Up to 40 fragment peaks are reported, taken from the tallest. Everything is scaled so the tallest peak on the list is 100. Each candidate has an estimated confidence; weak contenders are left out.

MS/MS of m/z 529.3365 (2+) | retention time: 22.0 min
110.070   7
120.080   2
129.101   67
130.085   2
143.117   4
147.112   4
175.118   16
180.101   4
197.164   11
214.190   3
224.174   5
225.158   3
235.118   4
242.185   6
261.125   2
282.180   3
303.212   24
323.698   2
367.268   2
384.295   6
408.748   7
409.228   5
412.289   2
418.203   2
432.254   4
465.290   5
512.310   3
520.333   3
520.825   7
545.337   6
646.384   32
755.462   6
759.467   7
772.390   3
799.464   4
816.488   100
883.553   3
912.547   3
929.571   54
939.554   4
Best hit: KLGITIEKR
Conf.: 99%
Modified residues: none
Chemical formula: C47H88N14O13
Theoretical neutral mass: 1056.6655 Da
Mass error: -6.7 ppm
Matched intensity: 71%
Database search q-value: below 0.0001
Species: Flavobacterium johnsoniae
Order not fixed by the main ion series: none
Fragment assignments:
ion	m/z
y1	175.118
a2	214.190
b2-H2O	224.174
b2-NH3	225.158
b2	242.185
b3-NH3	282.180
y2	303.212
y5++	323.698
a4	384.295
y7++	408.748
b4	412.289
y3	432.254
y8++	465.290
p-H2O++	520.333
p-NH3++	520.825
y4	545.337
y5	646.384
b7	755.462
y6	759.467
y7-NH3	799.464
y7	816.488
b8	883.553
y8-NH3	912.547
y8	929.571

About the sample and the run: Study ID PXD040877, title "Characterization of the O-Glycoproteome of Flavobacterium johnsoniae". organism=Flavobacterium johnsoniae UW101. The study characterises the O-glycoproteome of the gliding Bacteroidota bacterium Flavobacterium johnsoniae, identifying glycosylation sites and the major glycan structure. Cells were fractionated into membrane (cell envelope), soluble and culture fluid fractions. Each fraction was separated by SDS-PAGE into 12 bands and analysed. Proteolysis: trypsin. Data were collected on Orbitrap Fusion Lumos.